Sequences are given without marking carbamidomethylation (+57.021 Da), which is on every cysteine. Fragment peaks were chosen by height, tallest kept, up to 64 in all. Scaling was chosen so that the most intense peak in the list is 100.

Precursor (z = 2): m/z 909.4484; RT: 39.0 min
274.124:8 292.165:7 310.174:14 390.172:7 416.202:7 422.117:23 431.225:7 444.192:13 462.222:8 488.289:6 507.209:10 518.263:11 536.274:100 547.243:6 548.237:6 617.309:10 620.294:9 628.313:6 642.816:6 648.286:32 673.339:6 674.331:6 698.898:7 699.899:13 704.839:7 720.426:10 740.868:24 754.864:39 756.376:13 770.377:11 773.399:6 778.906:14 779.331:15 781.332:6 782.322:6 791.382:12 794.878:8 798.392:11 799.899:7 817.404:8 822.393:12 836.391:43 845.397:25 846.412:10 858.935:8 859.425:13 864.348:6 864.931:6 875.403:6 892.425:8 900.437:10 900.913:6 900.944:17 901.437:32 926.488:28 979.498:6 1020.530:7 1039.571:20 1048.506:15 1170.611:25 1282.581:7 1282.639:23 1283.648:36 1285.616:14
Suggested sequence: unknown

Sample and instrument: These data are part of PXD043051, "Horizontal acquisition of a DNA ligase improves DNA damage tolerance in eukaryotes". Organism(s): Adineta vaga. Recorded for this sample: material: whole animal soluble protein extract. Protein digestion was performed with trypsin. The peptides were measured on timsTOF Pro.